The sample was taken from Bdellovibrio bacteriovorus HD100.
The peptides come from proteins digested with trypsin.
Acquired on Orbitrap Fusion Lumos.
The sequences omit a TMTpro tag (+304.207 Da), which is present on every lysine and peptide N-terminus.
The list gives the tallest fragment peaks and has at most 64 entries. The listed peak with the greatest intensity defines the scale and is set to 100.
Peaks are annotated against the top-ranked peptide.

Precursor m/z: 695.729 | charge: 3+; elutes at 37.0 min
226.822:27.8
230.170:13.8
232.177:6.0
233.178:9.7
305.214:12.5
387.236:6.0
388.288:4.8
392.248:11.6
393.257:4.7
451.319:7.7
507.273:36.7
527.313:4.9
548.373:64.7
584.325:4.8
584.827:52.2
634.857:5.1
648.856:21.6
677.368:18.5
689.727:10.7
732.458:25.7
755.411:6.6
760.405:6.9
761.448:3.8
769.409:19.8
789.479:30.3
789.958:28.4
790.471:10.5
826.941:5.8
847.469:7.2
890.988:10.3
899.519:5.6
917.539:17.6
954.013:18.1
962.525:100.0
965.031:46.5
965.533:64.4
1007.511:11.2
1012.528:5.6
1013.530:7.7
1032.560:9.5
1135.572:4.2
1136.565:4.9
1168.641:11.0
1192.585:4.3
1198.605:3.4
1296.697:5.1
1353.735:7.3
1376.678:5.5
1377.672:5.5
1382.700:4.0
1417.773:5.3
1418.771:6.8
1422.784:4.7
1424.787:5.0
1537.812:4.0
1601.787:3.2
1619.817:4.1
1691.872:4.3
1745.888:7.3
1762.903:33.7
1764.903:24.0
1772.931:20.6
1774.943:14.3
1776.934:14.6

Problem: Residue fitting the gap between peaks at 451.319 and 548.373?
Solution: Taking the difference yields 97.054, in agreement with proline (P), residue mass 97.053.

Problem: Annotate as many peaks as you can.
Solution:
ion	m/z
intact tag	305.214
b1	392.248
y1	451.319
b2	507.273
b5++	527.313
y2	548.373
b6++	584.827
b7++	648.856
b8++	677.368
p-H2O+++	689.727
y4	732.458
b10-H2O++	760.405
y9++	761.448
b10++	769.409
y5	789.479
y10++	789.958
y11++	847.469
y6-H2O	899.519
y6	917.539
y7	1032.560
b6	1168.641
b7	1296.697
b8	1353.735
b10	1537.812

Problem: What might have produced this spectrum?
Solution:
* SDGGKDQGPSPK (prob. 99%)

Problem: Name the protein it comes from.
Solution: Osmotically inducible protein C (yhfA, Q6ML55), residues 31 to 42.

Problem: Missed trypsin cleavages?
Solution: Uncut after K5; total 1.

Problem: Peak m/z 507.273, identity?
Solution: mz=507.273; ion=b2; description=the first 2 residues (SD), charge 1+